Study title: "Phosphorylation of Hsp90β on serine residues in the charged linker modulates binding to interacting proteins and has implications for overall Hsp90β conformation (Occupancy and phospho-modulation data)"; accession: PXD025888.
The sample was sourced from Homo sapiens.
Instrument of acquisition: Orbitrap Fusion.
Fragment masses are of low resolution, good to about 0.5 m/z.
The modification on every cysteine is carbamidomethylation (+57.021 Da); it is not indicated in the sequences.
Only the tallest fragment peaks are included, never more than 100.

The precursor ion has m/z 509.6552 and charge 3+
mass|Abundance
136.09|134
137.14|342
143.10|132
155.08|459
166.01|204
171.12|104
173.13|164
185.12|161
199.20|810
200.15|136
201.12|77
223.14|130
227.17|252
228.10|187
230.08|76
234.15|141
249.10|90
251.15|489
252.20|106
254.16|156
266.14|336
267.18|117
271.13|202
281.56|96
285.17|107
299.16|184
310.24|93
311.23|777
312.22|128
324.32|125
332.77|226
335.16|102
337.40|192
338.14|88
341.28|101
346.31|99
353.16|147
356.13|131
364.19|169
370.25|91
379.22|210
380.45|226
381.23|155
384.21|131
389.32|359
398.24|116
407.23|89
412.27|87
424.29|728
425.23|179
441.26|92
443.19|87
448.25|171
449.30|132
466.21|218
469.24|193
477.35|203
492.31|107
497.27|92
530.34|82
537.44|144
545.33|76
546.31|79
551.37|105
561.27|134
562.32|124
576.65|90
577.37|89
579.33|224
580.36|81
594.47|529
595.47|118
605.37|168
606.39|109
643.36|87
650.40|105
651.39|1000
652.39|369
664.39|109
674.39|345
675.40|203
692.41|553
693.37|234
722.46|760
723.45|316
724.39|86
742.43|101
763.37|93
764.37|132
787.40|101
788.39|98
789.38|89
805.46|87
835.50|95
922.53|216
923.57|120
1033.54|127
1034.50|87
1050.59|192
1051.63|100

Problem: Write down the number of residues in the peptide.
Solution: 15 amino acid residues.

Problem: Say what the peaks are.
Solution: 651.39 [y7]; 199.20 [a2]; 311.23 [y3]; 722.46 [y8]; 424.29 [y4]; 692.41 [b6]; 594.47 [y6 or y12^2+]; 155.08 [y1]; 652.39 [y7 13C]; 674.39 [b6-H2O]; 137.14 [y1-H2O]; 723.45 [y8 13C]; 227.17 [b2]; 693.37 [b6 13C]; 922.53 [y10]; 477.35 [b4]; 1050.59 [y11]; 425.23 [y4 13C]; 605.37 [b5]; 254.16 [y2]; 537.44 [y5]; 923.57 [y10 13C]; 1051.63 [y11 13C]; 835.50 [y9]; 407.23 [y4-NH3]; 577.37 [y6-NH3 or a5]; 805.46 [b7]; 230.08 [b4-H2O^2+]

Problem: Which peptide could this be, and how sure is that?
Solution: LLIHQSLAGGIIGVK[Label:13C(6)15N(2)], probability 0.99

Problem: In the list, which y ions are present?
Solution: y1, y2, y3, y4, y5, y7, y8, y9, y10 and y11.

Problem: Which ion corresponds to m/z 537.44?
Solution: You are looking at y5 at m/z 537.44, which corresponds to the last 5 residues (IIGVK), charge 1+.